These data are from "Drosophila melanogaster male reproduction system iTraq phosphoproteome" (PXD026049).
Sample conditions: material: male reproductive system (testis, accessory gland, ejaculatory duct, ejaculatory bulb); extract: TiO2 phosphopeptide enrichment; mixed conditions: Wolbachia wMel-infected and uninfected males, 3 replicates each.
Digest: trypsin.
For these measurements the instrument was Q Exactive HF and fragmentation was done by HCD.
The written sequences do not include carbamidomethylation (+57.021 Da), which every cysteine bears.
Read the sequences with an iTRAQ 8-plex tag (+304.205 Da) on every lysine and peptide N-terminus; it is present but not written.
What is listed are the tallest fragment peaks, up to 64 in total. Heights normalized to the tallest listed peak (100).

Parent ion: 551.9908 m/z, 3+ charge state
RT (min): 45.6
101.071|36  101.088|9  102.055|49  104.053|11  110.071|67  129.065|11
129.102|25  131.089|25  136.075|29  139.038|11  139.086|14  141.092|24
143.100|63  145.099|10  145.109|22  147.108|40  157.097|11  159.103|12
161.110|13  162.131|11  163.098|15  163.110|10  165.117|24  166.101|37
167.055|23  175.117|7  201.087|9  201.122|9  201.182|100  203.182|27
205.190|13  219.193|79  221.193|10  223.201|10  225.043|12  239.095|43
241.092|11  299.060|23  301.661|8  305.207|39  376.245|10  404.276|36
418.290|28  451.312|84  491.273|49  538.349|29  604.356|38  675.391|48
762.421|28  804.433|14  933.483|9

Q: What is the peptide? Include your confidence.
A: ADLAEQAISK (high)

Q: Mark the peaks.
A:
451.31 y1
538.35 y2
376.25 b1
491.27 b2
604.36 b3
675.39 b4
804.43 b5
101.07 imm(Q)
102.06 imm(E)
305.21 intact tag

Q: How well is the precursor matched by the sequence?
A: The theoretical m/z is 551.9926, which gives an error of -3.2 ppm.

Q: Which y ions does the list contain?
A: y1 and y2.